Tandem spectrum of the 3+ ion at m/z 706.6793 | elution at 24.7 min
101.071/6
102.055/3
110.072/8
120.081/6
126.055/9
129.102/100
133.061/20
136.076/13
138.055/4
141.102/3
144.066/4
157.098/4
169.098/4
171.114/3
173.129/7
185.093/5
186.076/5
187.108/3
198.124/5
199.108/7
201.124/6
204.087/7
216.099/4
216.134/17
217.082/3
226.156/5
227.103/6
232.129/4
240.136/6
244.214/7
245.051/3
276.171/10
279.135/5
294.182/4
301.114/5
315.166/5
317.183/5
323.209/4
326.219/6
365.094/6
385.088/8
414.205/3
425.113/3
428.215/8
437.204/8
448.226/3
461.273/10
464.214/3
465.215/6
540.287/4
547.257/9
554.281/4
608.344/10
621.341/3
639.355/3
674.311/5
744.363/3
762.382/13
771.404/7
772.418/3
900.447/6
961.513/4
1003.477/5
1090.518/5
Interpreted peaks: imm(Q) = 101.071; imm(E) = 102.055; imm(F) = 120.081; y1 = 133.061; imm(Y) = 136.076; b2-H2O = 198.124; b2-NH3 = 199.108; b4-NH3(2+) = 216.099; b2 = 216.134; y2 = 232.129; y3-H2O = 315.166; b3 = 317.183; b4 = 448.226; y4 = 461.273; y5 = 608.344; b13(2+) = 674.311; b7-H2O = 744.363; b7 = 762.382; y6 = 771.404; y7 = 900.447; b10 = 1003.477; b11 = 1090.518
Proposed sequence: SKTMKADPSGSQEYFKTVN
Probability correct: 0.99
Elemental formula: C91H144N24O32S | Explained intensity: 34% | Bond coverage: 12 of 18 | From protein: thioredoxin-dependent peroxiredoxin (LOC103507521, A0A1S4E9G9) | Location: 177-195 | Taxon: Diaphorina citri | Measured neutral mass: 2117.016 Da

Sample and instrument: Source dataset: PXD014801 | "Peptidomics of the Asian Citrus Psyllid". Sample species: Diaphorina citri. No protease digestion was performed before the peptides were measured. The instrument used was Orbitrap Fusion Lumos.